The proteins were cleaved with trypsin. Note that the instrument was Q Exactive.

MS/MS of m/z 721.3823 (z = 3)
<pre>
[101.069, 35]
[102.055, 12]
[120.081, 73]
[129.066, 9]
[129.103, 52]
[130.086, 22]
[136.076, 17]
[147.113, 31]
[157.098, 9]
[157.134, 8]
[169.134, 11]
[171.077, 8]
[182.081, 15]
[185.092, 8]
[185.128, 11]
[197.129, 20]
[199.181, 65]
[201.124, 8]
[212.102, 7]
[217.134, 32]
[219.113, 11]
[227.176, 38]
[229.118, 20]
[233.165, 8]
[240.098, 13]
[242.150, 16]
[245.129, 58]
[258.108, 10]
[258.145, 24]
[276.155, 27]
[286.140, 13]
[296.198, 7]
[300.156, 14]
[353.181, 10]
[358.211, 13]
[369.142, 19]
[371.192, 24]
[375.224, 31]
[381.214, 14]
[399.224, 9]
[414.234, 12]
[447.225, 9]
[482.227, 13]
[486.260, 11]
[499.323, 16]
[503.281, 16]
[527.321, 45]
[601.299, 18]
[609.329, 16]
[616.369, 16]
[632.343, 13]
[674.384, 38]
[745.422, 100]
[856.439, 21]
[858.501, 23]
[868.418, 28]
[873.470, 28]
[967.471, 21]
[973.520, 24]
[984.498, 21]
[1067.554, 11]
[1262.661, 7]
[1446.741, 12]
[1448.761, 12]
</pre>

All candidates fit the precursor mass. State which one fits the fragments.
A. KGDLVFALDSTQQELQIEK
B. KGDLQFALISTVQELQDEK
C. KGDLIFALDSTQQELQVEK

C
The counts of b and y ions that match are 3 for A, 4 for B and 11 for C.

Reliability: 0.99
Annotation:
y1	147.113
y2	276.155
y3	375.224
y4	503.281
y5	616.369
y7	873.470
b4	414.234
b5	527.321
b6	674.384
b7	745.422
b8	858.501
y1-H2O	129.103
y1-NH3	130.086
y2-H2O	258.145
y4-NH3	486.260
y7-NH3	856.439
y8-NH3	984.498
a5	499.323
internal AL-CO	157.134
internal AL	185.128
internal LI-CO	199.181
internal DL-CO	201.124
internal FA	219.113
internal LI	227.176
internal DL	229.118
internal QE-H2O	240.098
internal LQ	242.150
internal QE	258.108
internal GDL	286.140
internal ALD	300.156
internal QEL-H2O	353.181
internal QEL	371.192
internal GDLI	399.224
internal FALD	447.225
E immonium	102.055
F immonium	120.081